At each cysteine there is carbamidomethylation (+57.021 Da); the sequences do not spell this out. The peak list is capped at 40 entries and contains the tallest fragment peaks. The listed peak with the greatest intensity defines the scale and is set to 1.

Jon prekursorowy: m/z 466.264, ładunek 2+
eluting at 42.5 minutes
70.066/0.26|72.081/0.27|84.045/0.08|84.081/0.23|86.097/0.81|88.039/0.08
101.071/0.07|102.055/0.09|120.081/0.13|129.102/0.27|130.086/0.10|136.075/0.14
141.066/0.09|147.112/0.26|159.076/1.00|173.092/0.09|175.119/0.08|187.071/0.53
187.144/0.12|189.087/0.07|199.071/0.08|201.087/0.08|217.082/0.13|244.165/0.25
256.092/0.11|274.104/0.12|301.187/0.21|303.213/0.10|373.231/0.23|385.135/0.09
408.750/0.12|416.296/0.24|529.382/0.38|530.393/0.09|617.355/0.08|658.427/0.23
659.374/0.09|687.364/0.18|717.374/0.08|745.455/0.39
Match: [Acetyl]-SGSELRIK [55%]; alternatively [Acetyl]-SGESLRIK [10%]
Precursor neutral mass: 930.513 Da
Ions assigned (best match): 159.076 [a2]; 86.097 [immonium L/I]; 187.071 [b2]; 745.455 [y6]; 529.382 [y4]; 129.102 [y1-H2O]; 147.112 [y1]; 416.296 [y3]; 373.231 [y6 2+]; 658.427 [y5]; 84.081 [immonium K-NH3]; 217.082 [internal SE]; 274.104 [b3]; 256.092 [b3-H2O]; 130.086 [y1-NH3]; 102.055 [a1]; 385.135 [b4-H2O]; 84.045 [immonium E-H2O]; 199.071 [internal SE-H2O]; 189.087 [internal SE-CO]

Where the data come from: The sample originates from Homo sapiens. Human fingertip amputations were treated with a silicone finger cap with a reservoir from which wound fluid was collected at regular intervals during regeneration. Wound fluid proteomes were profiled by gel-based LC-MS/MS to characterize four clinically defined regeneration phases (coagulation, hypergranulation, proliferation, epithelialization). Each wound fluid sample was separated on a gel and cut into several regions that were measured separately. Conditions of this sample: material: wound fluid; clinical group: fingertip amputation wound; treatment: silicone finger cap. Protease for the digest: trypsin. Recorded on Q Exactive HF.